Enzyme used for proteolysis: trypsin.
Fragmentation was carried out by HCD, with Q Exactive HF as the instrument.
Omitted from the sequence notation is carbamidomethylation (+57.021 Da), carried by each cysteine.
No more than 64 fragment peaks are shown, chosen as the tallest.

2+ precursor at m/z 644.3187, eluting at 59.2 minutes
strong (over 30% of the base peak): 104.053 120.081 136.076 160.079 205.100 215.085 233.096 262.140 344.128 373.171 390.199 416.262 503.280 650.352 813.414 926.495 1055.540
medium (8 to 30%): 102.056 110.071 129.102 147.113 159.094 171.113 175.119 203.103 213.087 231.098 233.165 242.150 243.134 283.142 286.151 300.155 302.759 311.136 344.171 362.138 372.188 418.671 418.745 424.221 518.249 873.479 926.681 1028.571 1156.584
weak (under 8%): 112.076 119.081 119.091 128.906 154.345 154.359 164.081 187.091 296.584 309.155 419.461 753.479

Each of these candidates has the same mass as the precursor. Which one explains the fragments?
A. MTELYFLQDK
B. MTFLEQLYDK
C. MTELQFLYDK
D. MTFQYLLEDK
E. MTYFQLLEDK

Option A, MTELYFLQDK.

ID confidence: confident, 99%
Peak annotations:
m/z 147.113: y(1)
m/z 262.140: y(2)
m/z 390.199: y(3)
m/z 503.280: y(4)
m/z 650.352: y(5)
m/z 813.414: y(6)
m/z 926.495: y(7)
m/z 1055.540: y(8)
m/z 1156.584: y(9)
m/z 233.096: b(2)
m/z 362.138: b(3)
m/z 129.102: y(1)-18
m/z 372.188: y(3)-18
m/z 373.171: y(3)-17
m/z 215.085: b(2)-18
m/z 344.128: b(3)-18
m/z 205.100: a(2)
m/z 203.103: internal TE-28
m/z 213.087: internal TE-18
m/z 231.098: internal TE
m/z 242.150: internal LQ
m/z 243.134: internal EL
m/z 283.142: internal YF-28
m/z 311.136: internal YF
m/z 424.221: internal LYF
m/z 102.056: imm E
m/z 104.053: imm M
m/z 120.081: imm F
m/z 136.076: imm Y